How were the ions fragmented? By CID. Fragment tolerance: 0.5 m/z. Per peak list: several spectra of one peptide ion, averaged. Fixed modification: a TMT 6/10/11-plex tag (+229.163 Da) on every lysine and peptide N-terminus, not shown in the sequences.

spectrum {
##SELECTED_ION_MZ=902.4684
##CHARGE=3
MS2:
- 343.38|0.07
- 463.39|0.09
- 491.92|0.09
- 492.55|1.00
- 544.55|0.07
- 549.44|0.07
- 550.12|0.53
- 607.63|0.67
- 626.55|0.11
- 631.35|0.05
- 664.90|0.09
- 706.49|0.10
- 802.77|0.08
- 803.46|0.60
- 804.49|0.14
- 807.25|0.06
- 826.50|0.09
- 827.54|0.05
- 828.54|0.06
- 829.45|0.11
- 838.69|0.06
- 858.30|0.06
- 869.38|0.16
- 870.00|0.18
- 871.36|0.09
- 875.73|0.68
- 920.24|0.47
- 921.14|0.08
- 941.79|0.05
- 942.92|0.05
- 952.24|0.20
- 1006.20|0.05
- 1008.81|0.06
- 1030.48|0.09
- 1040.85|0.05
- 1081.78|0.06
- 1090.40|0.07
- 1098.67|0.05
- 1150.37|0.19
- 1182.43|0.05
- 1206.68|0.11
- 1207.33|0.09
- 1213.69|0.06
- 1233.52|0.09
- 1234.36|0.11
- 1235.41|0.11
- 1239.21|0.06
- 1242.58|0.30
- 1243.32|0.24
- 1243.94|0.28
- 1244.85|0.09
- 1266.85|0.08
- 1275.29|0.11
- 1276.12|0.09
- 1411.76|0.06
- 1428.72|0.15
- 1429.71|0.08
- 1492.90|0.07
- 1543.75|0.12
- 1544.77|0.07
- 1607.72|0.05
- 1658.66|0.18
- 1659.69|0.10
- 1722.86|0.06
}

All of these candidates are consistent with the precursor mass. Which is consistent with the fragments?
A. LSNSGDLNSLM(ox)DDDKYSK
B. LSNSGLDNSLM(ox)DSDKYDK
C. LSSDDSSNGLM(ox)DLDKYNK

A, which is LSNSGDLNSLM(ox)DDDKYSK.

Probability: 99%
Marked peaks:
ion	m/z
y2	463.39
y3	626.55
y4^2	492.55
y5	1098.67
y6	1213.69
y6^2	607.63
y7^2	664.90
y10^2	838.69
y12^2	952.24
y17^2	1182.43
b1	343.38
b3	544.55
b4	631.35
b6	803.46
b8	1030.48
b12	1492.90
b13	1607.72
b14	1722.86
b15^2	1040.85
y10-18^2	829.45
y5^2 or b9-18^2	550.12